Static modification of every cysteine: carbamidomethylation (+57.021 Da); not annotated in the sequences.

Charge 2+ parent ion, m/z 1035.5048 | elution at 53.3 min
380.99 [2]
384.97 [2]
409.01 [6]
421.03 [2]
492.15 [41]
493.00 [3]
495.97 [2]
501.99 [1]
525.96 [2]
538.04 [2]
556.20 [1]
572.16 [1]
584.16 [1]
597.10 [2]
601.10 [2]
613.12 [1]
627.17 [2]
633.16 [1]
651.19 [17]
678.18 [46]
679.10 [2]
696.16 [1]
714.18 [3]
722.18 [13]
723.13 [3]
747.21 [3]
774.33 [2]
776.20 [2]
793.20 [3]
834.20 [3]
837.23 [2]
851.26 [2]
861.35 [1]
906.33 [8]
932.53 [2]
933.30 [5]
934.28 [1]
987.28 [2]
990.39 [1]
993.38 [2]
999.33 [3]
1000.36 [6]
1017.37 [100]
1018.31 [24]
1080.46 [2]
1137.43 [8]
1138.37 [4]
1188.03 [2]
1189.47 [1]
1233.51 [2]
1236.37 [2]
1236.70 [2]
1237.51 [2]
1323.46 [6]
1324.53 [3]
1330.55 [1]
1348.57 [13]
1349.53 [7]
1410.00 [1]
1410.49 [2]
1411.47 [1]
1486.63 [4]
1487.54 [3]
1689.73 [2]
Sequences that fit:
  LKDNIYSVGGSVDPEDAYK - near certain
Modified residues: none | Matched intensity: 22% | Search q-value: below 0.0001 | Neutral mass: 2068.995 Da
Peak identities:
* 722.18 = y6
* 723.13 = y6+i
* 747.21 = b6
* 834.20 = b7
* 906.33 = y17-18^2 or y17-17^2
* 933.30 = b8
* 934.28 = b8+i
* 1080.46 = y10
* 1137.43 = y11
* 1138.37 = y11+i
* 1236.37 = y12
* 1323.46 = y13
* 1324.53 = y13+i
* 1348.57 = b13
* 1349.53 = b13+i
* 1486.63 = y14
* 1487.54 = y14+i

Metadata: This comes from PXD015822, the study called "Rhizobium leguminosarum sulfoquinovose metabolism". Sample species: Rhizobium cf. leguminosarum. Experimental condition: material: whole cell lysate; treatment: sulfoquinovose. Digestion protease: trypsin. Which instrument and fragmentation? LTQ Orbitrap Elite and CID. Fragment tolerance: 0.5 m/z.